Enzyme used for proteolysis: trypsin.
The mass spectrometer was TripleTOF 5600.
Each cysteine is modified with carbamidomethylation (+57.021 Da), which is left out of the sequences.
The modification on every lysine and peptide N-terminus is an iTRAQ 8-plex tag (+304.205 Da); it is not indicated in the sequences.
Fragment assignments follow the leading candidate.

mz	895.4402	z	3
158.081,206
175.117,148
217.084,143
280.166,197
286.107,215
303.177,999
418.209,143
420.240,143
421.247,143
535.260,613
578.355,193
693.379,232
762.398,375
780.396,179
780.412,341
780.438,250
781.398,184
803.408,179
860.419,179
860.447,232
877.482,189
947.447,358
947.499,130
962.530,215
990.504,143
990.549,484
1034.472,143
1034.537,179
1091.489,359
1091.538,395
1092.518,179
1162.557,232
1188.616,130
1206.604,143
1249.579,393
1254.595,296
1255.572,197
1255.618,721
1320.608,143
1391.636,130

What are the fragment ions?
175.12 = y1 +R, 303.18 = y3 +AG, 418.21 = y4 +D, 803.41 = y8, 860.42 = y9 +G, 947.45 = y10 +S, 1034.47 = y11 +S, 1091.49 = y12 +G, 1162.56 = y13 +A, 1249.58 = y14 +S, 1320.61 = y15 +A, 1391.64 = y16 +A, 578.36 = b3 +TTA, 693.38 = b4 +D, 780.41 = b5 +S, 990.55 = b7 +PI, 1206.60 = b9 +SE, 762.40 = b5-H2O, 1188.62 = b9-H2O

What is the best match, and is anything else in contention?
TTADSPISESAASAGSSGSANLDAGR
Match confidence: 99%

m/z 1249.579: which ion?
It is y14 at m/z 1249.579: the last 14 residues (SAGSSGSANLDAGR), charge 1+.

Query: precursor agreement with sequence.
m/z (calc) = 895.4353; error = +5.5 ppm.

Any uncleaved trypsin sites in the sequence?
None.